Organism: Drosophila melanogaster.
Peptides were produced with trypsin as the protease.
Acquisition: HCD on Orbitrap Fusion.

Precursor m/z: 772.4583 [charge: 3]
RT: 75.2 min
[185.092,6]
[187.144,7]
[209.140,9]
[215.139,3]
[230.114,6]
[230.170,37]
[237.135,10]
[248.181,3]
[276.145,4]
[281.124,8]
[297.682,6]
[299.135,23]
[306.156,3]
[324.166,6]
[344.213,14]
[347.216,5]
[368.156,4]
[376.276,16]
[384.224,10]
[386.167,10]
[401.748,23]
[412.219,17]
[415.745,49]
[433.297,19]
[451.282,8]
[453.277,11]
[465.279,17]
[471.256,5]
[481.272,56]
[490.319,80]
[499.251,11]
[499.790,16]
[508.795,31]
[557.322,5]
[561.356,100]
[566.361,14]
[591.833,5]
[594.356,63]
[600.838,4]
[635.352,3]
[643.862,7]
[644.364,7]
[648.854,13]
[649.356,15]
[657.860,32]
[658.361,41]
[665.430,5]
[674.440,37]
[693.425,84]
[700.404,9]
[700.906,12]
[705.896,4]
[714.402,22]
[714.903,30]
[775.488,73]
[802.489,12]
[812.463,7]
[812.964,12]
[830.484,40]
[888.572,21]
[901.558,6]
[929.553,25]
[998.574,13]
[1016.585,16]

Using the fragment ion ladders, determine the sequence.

The 3+ precursor ion, m/z 772.4583, has neutral mass 2314.353 Da.

The y series is read from the C-terminus and starts from water plus a proton (19.018):
y1 376.276: +357.258 = K(+229.16)
y2 433.297: +57.021 = G
y3 490.319: +57.022 = G
y4 561.356: +71.037 = A
y5 674.440: +113.084 = L/I
y6 775.488: +101.048 = T
y7 888.572: +113.084 = L/I
From the last y ion up to MH+: 1426.79 = an unresolved gap

Beginning at a proton (1.007), read the b ions from the N-terminus:
b1 344.213: +343.206 = N with the terminal +229.16
b2 481.272: +137.059 = H
b3 594.356: +113.084 = L/I
b4 693.425: +99.069 = V
b5 830.484: +137.059 = H
b6 929.553: +99.069 = V
b7 1016.585: +87.032 = S

Between the cleavages of b 1016.585 and y 888.572, by the precursor mass: 411.21 = an unresolved gap

These singly charged ions give only part of the sequence: [TMT6plex]-NHLVHVS<gap 411.21>LTLAGGK[TMT6plex]. Leu and Ile weigh the same, so both are written L.

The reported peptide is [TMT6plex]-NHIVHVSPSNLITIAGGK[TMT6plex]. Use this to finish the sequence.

PSNL accounts for the 411.21 gap (calc. 411.212).
Whole peptide: calculated 2314.353 Da, measured 2314.353.

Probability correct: 0.99
Annotation: y4+ 561.36, b4+ 693.43, y3+ 490.32, y6+ 775.49, b3+ 594.36, b2+ 481.27, b5++ 415.75, b10++ M+1 658.36, b5+ 830.48, tag ion 230.17, y5+ 674.44, b10++ 657.86, b7++ 508.80, b11++ M+1 714.90, b6+ 929.55, internal PSN 299.14, b11++ 714.40, y7+ 888.57, y2+ 433.30, b6++ 465.28, internal PSNL 412.22, y1+ 376.28, b7+ 1016.59, b7-H2O++ 499.79, b10-H2O++ M+1 649.36, a3+ 566.36, b1+ 344.21, b10-H2O++ 648.85, b7-H2O+ 998.57, a5+ 802.49, a2+ 453.28, internal SPSN 386.17, internal VH 237.14, internal VH-CO 209.14, internal PSN-H2O 281.12, internal IT-CO 187.14, internal SP 185.09, b3++ 297.68, a6+ 901.56, internal HVS 324.17, a4+ 665.43, b4++ 347.22, b8++ 557.32, b9-H2O++ 591.83, b9++ 600.84, internal HVS-H2O 306.16, internal IT 215.14